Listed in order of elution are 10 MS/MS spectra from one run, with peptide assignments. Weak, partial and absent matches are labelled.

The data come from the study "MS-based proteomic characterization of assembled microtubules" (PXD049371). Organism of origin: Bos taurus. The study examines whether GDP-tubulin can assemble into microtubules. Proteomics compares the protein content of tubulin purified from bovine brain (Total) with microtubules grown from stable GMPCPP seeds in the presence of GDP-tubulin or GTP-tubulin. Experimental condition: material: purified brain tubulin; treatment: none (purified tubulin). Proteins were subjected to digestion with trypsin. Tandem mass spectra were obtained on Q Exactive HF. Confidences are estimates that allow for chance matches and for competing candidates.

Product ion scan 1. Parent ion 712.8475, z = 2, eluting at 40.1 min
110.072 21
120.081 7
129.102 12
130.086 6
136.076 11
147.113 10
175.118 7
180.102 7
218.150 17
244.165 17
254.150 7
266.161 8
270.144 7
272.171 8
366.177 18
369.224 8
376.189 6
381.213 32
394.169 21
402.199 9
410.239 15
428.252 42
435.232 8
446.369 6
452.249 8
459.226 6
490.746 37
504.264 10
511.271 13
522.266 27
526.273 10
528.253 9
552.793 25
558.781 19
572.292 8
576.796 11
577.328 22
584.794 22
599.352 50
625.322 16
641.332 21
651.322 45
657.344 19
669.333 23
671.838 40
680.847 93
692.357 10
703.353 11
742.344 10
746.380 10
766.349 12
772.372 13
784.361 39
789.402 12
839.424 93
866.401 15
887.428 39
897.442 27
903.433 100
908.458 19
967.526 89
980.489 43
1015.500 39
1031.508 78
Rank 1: (+27.99)-LDHKFDLM(+15.99)YAK
Reliability: 85%
What each peak is:
110.072 21 imm H
120.081 7 imm F
129.102 12 y1-H2O
130.086 6 y1-NH3
136.076 11 imm Y
147.113 10 y1
175.118 7 n/a
180.102 7 n/a
218.150 17 y2
244.165 17 n/a
254.150 7 n/a
266.161 8 n/a
270.144 7 n/a
272.171 8 n/a
366.177 18 a3
369.224 8 n/a
376.189 6 internal-FDL
381.213 32 y3
394.169 21 b3
402.199 9 n/a
410.239 15 n/a
428.252 42 n/a
435.232 8 n/a
446.369 6 n/a
452.249 8 n/a
459.226 6 n/a
490.746 37 n/a
504.264 10 n/a
511.271 13 n/a
522.266 27 b4
526.273 10 n/a
528.253 9 y4
552.793 25 y9-CH4SO^2
558.781 19 n/a
572.292 8 n/a
576.796 11 n/a
577.328 22 n/a
584.794 22 y9^2
599.352 50 n/a
625.322 16 n/a
641.332 21 y5
651.322 45 b5-H2O
657.344 19 n/a
669.333 23 b5
671.838 40 n/a
680.847 93 precursor-CH4SO^2
692.357 10 y6-CH4SO
703.353 11 n/a
742.344 10 n/a
746.380 10 n/a
766.349 12 b6-H2O
772.372 13 n/a
784.361 39 b6
789.402 12 n/a
839.424 93 y7-CH4SO
866.401 15 n/a
887.428 39 n/a
897.442 27 b7
903.433 100 y7
908.458 19 n/a
967.526 89 y8-CH4SO
980.489 43 b8-CH4SO
1015.500 39 n/a
1031.508 78 n/a

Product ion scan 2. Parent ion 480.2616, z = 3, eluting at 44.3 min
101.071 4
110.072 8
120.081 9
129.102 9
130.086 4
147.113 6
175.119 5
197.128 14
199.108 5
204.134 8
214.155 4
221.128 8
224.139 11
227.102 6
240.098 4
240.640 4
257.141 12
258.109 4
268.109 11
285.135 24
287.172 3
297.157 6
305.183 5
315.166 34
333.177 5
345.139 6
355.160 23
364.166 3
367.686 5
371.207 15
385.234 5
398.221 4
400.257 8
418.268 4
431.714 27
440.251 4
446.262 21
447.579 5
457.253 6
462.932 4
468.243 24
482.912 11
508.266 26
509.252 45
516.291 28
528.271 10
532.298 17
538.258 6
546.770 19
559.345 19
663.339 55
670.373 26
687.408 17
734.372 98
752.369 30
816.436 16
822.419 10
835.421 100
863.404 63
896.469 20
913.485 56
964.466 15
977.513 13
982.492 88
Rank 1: QLFHPEQLIT(+27.99)GK
Reliability: 85%
What each peak is:
101.071 4 a1
110.072 8 imm H
120.081 9 imm F
129.102 9 y1-H2O
130.086 4 y1-NH3
147.113 6 y1
175.119 5 n/a
197.128 14 n/a
199.108 5 internal-PE-CO
204.134 8 y2
214.155 4 a2
221.128 8 n/a
224.139 11 b2-H2O
227.102 6 internal-PE
240.098 4 internal-EQ-H2O
240.640 4 n/a
257.141 12 internal-FH-CO
258.109 4 internal-EQ
268.109 11 n/a
285.135 24 internal-FH
287.172 3 n/a
297.157 6 n/a
305.183 5 n/a
315.166 34 y3-H2O
333.177 5 y3
345.139 6 n/a
355.160 23 internal-PEQ
364.166 3 n/a
367.686 5 b6-H2O^2
371.207 15 b3-H2O
385.234 5 n/a
398.221 4 internal-LFH
400.257 8 n/a
418.268 4 n/a
431.714 27 b7-H2O^2
440.251 4 n/a
446.262 21 y4
447.579 5 n/a
457.253 6 y8^2
462.932 4 n/a
468.243 24 internal-PEQL
482.912 11 n/a
508.266 26 b4-H2O
509.252 45 b4-NH3
516.291 28 n/a
528.271 10 n/a
532.298 17 n/a
538.258 6 n/a
546.770 19 n/a
559.345 19 y5
663.339 55 n/a
670.373 26 y6-NH3
687.408 17 y6
734.372 98 b6-H2O
752.369 30 b6
816.436 16 y7
822.419 10 n/a
835.421 100 n/a
863.404 63 b7-NH3
896.469 20 y8-NH3
913.485 56 y8
964.466 15 n/a
977.513 13 n/a
982.492 88 n/a

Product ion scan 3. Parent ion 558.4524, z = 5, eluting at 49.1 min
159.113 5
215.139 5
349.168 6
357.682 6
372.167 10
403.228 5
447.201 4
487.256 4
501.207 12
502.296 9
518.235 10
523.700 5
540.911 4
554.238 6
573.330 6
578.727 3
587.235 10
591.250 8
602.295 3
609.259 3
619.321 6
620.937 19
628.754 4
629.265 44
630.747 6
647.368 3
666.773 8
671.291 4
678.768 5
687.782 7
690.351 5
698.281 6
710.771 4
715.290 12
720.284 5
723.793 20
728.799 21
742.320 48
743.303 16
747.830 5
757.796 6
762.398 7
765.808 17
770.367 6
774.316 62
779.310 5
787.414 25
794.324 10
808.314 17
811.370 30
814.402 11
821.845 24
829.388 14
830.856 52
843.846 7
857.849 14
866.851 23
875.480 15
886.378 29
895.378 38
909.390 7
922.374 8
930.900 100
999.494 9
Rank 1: AYHEQLSVAEITNAC(+57.02)FEPANQMVK with a calcium ion in place of two protons (+37.947 Da); the site is not settled
Reliability: 90%
What each peak is:
159.113 5 n/a
215.139 5 internal-IT
349.168 6 n/a
357.682 6 n/a
372.167 10 b3
403.228 5 n/a
447.201 4 n/a
487.256 4 n/a
501.207 12 b4
502.296 9 n/a
518.235 10 n/a
523.700 5 n/a
540.911 4 n/a
554.238 6 n/a
573.330 6 n/a
578.727 3 n/a
587.235 10 n/a
591.250 8 n/a
602.295 3 y5-NH3
609.259 3 n/a
619.321 6 y5
620.937 19 n/a
628.754 4 n/a
629.265 44 b5
630.747 6 n/a
647.368 3 n/a
666.773 8 y11^2
671.291 4 n/a
678.768 5 n/a
687.782 7 n/a
690.351 5 y6
698.281 6 n/a
710.771 4 n/a
715.290 12 y12-NH3^2
720.284 5 n/a
723.793 20 y12^2
728.799 21 n/a
742.320 48 n/a
743.303 16 n/a
747.830 5 n/a
757.796 6 n/a
762.398 7 n/a
765.808 17 y13-NH3^2
770.367 6 n/a
774.316 62 y13^2
779.310 5 n/a
787.414 25 y7
794.324 10 n/a
808.314 17 n/a
811.370 30 b7-H2O
814.402 11 n/a
821.845 24 y14-H2O^2
829.388 14 b7
830.856 52 y14^2
843.846 7 n/a
857.849 14 n/a
866.851 23 n/a
875.480 15 n/a
886.378 29 y15-H2O^2
895.378 38 y15^2
909.390 7 n/a
922.374 8 y16-NH3^2
930.900 100 y16^2
999.494 9 b9

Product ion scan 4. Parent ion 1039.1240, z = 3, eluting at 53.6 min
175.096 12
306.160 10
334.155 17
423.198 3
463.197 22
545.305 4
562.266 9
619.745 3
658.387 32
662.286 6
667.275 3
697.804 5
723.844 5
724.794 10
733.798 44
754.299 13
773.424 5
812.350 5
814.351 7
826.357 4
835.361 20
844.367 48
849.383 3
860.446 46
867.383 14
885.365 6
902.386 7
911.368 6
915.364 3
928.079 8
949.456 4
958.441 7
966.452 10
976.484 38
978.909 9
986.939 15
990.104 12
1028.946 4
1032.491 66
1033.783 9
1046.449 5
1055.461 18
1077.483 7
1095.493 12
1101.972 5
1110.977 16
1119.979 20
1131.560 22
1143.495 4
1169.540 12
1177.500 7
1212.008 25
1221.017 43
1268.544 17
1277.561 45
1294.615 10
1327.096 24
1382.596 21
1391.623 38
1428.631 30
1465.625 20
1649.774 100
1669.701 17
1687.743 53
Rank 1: FWEVISDEHGIDPSGNYVGDSDLQLER, carrying a calcium ion in place of two protons (+37.947 Da) at an undetermined site
Reliability: 90%
What each peak is:
175.096 12 n/a
306.160 10 a2
334.155 17 b2
423.198 3 n/a
463.197 22 b3
545.305 4 y4
562.266 9 b4
619.745 3 n/a
658.387 32 y5
662.286 6 n/a
667.275 3 n/a
697.804 5 n/a
723.844 5 n/a
724.794 10 b12-H2O^2
733.798 44 b12^2
754.299 13 n/a
773.424 5 y6
812.350 5 n/a
814.351 7 n/a
826.357 4 n/a
835.361 20 n/a
844.367 48 n/a
849.383 3 n/a
860.446 46 y7
867.383 14 n/a
885.365 6 n/a
902.386 7 n/a
911.368 6 b16^2
915.364 3 n/a
928.079 8 y25^3
949.456 4 n/a
958.441 7 y8-NH3
966.452 10 n/a
976.484 38 n/a
978.909 9 n/a
986.939 15 y18^2
990.104 12 y26^3
1028.946 4 n/a
1032.491 66 y9
1033.783 9 n/a
1046.449 5 y19-H2O^2
1055.461 18 y19^2
1077.483 7 n/a
1095.493 12 n/a
1101.972 5 n/a
1110.977 16 y20-H2O^2
1119.979 20 y20^2
1131.560 22 y10
1143.495 4 b9
1169.540 12 n/a
1177.500 7 y21^2
1212.008 25 y22-H2O^2
1221.017 43 y22^2
1268.544 17 y23-H2O^2
1277.561 45 y23^2
1294.615 10 y11
1327.096 24 y24^2
1382.596 21 y25-H2O^2
1391.623 38 y25^2
1428.631 30 n/a
1465.625 20 n/a
1649.774 100 y15
1669.701 17 n/a
1687.743 53 n/a

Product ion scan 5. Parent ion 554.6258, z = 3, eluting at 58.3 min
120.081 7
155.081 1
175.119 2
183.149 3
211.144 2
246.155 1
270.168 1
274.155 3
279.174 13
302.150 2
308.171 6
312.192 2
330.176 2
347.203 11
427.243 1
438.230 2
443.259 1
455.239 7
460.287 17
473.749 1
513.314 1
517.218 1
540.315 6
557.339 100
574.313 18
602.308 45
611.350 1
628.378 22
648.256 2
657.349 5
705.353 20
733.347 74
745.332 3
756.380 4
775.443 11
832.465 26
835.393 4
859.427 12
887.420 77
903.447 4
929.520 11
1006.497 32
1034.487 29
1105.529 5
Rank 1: LH(+57.02)FFMPGFAPLTAR
Reliability: 70%
What each peak is:
120.081 7 imm F
155.081 1 internal-PG
175.119 2 y1
183.149 3 internal-PL-CO
211.144 2 internal-PL
246.155 1 y2
270.168 1 y5-H2O^2
274.155 3 n/a
279.174 13 y5^2
302.150 2 internal-PGF
308.171 6 b2
312.192 2 internal-PLT
330.176 2 y3-NH3
347.203 11 y3
427.243 1 a3
438.230 2 n/a
443.259 1 y4-NH3
455.239 7 b3
460.287 17 y4
473.749 1 n/a
513.314 1 n/a
517.218 1 n/a
540.315 6 y5-NH3
557.339 100 y5
574.313 18 a4
602.308 45 b4
611.350 1 y6-NH3
628.378 22 y6
648.256 2 n/a
657.349 5 n/a
705.353 20 a5
733.347 74 b5
745.332 3 n/a
756.380 4 n/a
775.443 11 y7
832.465 26 y8
835.393 4 n/a
859.427 12 a7
887.420 77 b7
903.447 4 n/a
929.520 11 y9
1006.497 32 a8
1034.487 29 b8
1105.529 5 b9

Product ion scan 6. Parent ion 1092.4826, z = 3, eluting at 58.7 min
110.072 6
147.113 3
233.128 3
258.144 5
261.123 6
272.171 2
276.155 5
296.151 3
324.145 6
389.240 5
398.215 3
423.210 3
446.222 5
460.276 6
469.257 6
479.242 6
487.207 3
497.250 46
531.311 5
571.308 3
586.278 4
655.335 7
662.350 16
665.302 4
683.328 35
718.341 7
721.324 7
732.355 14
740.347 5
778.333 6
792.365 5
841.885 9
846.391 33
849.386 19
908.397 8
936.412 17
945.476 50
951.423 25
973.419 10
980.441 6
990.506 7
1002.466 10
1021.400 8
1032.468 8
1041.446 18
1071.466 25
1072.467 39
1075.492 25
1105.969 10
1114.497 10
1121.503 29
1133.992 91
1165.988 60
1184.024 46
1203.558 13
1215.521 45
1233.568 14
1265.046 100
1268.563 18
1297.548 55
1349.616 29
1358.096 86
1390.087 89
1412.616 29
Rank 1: (+42.01)-AFVHWYVGEGM(+15.99)EEGEFSEAREDMAALEK
Reliability: 50%
What each peak is:
110.072 6 imm H
147.113 3 y1
233.128 3 a2
258.144 5 y2-H2O
261.123 6 b2
272.171 2 n/a
276.155 5 y2
296.151 3 n/a
324.145 6 n/a
389.240 5 y3
398.215 3 n/a
423.210 3 internal-VHW
446.222 5 n/a
460.276 6 y4
469.257 6 a4
479.242 6 b4-H2O
487.207 3 internal-HWY
497.250 46 b4
531.311 5 y5
571.308 3 n/a
586.278 4 internal-VHWY
655.335 7 a5
662.350 16 y6
665.302 4 n/a
683.328 35 b5
718.341 7 n/a
721.324 7 n/a
732.355 14 n/a
740.347 5 y13-NH3^2
778.333 6 n/a
792.365 5 n/a
841.885 9 y15^2
846.391 33 b6
849.386 19 n/a
908.397 8 n/a
936.412 17 n/a
945.476 50 n/a
951.423 25 n/a
973.419 10 n/a
980.441 6 n/a
990.506 7 n/a
1002.466 10 b8
1021.400 8 n/a
1032.468 8 n/a
1041.446 18 n/a
1071.466 25 n/a
1072.467 39 n/a
1075.492 25 n/a
1105.969 10 n/a
1114.497 10 n/a
1121.503 29 n/a
1133.992 91 y21-CH4SO^2
1165.988 60 y21^2
1184.024 46 n/a
1203.558 13 n/a
1215.521 45 y22^2
1233.568 14 n/a
1265.046 100 n/a
1268.563 18 n/a
1297.548 55 n/a
1349.616 29 y12
1358.096 86 y24-CH4SO^2
1390.087 89 y24^2
1412.616 29 n/a

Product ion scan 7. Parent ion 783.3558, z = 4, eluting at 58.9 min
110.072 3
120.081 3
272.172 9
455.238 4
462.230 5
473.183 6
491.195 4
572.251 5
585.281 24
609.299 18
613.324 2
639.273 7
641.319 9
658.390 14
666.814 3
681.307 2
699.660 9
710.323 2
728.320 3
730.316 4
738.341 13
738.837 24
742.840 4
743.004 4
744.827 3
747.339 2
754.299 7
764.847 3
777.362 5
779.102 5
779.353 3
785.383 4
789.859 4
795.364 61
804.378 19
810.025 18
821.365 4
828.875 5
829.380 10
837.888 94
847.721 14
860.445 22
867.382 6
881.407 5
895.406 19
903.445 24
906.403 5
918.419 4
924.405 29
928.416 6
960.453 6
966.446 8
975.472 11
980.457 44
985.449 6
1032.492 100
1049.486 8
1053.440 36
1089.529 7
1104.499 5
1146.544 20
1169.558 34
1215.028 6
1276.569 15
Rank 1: (+27.99)-FWEVISDEHGIDPTGSYHGDSDLQLER
Reliability: 60%
What each peak is:
110.072 3 imm H
120.081 3 imm F
272.172 9 n/a
455.238 4 n/a
462.230 5 n/a
473.183 6 b3-H2O
491.195 4 b3
572.251 5 b4-H2O
585.281 24 y10^2
609.299 18 n/a
613.324 2 n/a
639.273 7 n/a
641.319 9 n/a
658.390 14 y5
666.814 3 y11^2
681.307 2 n/a
699.660 9 y19^3
710.323 2 y12^2
728.320 3 n/a
730.316 4 y13-NH3^2
738.341 13 n/a
738.837 24 y13^2
742.840 4 n/a
743.004 4 n/a
744.827 3 n/a
747.339 2 n/a
754.299 7 n/a
764.847 3 n/a
777.362 5 b13^2
779.102 5 precursor-NH3^4
779.353 3 precursor-NH3^4 M+1
785.383 4 n/a
789.859 4 n/a
795.364 61 n/a
804.378 19 n/a
810.025 18 y22^3
821.365 4 n/a
828.875 5 y15-H2O^2
829.380 10 y15-NH3^2
837.888 94 y15^2
847.721 14 y23^3
860.445 22 y7
867.382 6 n/a
881.407 5 n/a
895.406 19 y16^2
903.445 24 n/a
906.403 5 n/a
918.419 4 n/a
924.405 29 n/a
928.416 6 n/a
960.453 6 n/a
966.446 8 n/a
975.472 11 y8
980.457 44 y18^2
985.449 6 n/a
1032.492 100 y9
1049.486 8 n/a
1053.440 36 n/a
1089.529 7 n/a
1104.499 5 y20-H2O^2
1146.544 20 n/a
1169.558 34 y10
1215.028 6 n/a
1276.569 15 n/a

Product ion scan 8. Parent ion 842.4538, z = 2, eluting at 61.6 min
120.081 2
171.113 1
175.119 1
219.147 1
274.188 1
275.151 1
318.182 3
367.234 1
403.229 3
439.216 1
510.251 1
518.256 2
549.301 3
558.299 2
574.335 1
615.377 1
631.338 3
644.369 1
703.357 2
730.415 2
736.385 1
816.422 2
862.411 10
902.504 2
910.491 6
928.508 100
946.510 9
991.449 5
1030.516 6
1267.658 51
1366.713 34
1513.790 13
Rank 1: AVFVD(-18.01)LEPTVIDEVR
Reliability: 55%
Competing matches: AVFVDLE(-18.01)PTVIDEVR (35%)
Same sequence; the site is what is uncertain.
What each peak is, taking the likeliest candidate:
120.081 2 imm F
171.113 1 b2
175.119 1 y1
219.147 1 n/a
274.188 1 y2
275.151 1 n/a
318.182 3 b3
367.234 1 n/a
403.229 3 y3
439.216 1 internal-VD(-18.01)LE
510.251 1 n/a
518.256 2 y4
549.301 3 n/a
558.299 2 n/a
574.335 1 n/a
615.377 1 n/a
631.338 3 y5
644.369 1 n/a
703.357 2 n/a
730.415 2 y6
736.385 1 n/a
816.422 2 n/a
862.411 10 n/a
902.504 2 n/a
910.491 6 y8-H2O
928.508 100 y8
946.510 9 n/a
991.449 5 n/a
1030.516 6 n/a
1267.658 51 y11
1366.713 34 y12
1513.790 13 y13

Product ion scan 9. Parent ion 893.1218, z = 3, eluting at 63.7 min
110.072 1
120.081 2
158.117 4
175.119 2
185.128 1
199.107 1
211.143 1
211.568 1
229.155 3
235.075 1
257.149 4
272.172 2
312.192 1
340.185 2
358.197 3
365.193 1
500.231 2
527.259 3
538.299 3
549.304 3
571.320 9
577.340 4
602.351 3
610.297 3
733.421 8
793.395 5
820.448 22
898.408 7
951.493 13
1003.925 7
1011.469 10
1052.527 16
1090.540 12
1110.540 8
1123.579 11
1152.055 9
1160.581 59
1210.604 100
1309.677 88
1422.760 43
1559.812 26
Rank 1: (+42.01)-LTTPTYGDLNHLVSATMSGVTTSLR
Reliability: 80%
What each peak is:
110.072 1 imm H
120.081 2 n/a
158.117 4 n/a
175.119 2 y1
185.128 1 n/a
199.107 1 internal-TP
211.143 1 n/a
211.568 1 n/a
229.155 3 a2
235.075 1 n/a
257.149 4 b2
272.172 2 n/a
312.192 1 n/a
340.185 2 b3-H2O
358.197 3 b3
365.193 1 internal-LNH
500.231 2 n/a
527.259 3 n/a
538.299 3 n/a
549.304 3 n/a
571.320 9 n/a
577.340 4 y5
602.351 3 n/a
610.297 3 n/a
733.421 8 y7
793.395 5 n/a
820.448 22 y8
898.408 7 n/a
951.493 13 y9
1003.925 7 n/a
1011.469 10 n/a
1052.527 16 y10
1090.540 12 n/a
1110.540 8 n/a
1123.579 11 y11
1152.055 9 b22^2
1160.581 59 y22^2
1210.604 100 y12
1309.677 88 y13
1422.760 43 y14
1559.812 26 y15

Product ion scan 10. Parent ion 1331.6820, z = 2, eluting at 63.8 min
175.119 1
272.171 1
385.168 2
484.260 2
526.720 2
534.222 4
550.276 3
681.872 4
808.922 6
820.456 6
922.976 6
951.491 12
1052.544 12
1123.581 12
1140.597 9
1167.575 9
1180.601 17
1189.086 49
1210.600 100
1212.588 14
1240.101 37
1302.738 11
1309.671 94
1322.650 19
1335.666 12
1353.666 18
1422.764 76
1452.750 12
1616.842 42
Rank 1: LATPTYGDLNH(+57.02)LVSATMSGVTTSLR
Reliability: 40%
What each peak is:
175.119 1 y1
272.171 1 n/a
385.168 2 n/a
484.260 2 n/a
526.720 2 n/a
534.222 4 internal-PTYGD
550.276 3 n/a
681.872 4 n/a
808.922 6 y15^2
820.456 6 y8
922.976 6 n/a
951.491 12 y9
1052.544 12 y10
1123.581 12 y11
1140.597 9 n/a
1167.575 9 n/a
1180.601 17 y22-NH3^2
1189.086 49 y22^2
1210.600 100 y12
1212.588 14 n/a
1240.101 37 n/a
1302.738 11 n/a
1309.671 94 y13
1322.650 19 precursor-H2O^2
1335.666 12 b12-H2O
1353.666 18 b12
1422.764 76 y14
1452.750 12 b13
1616.842 42 y15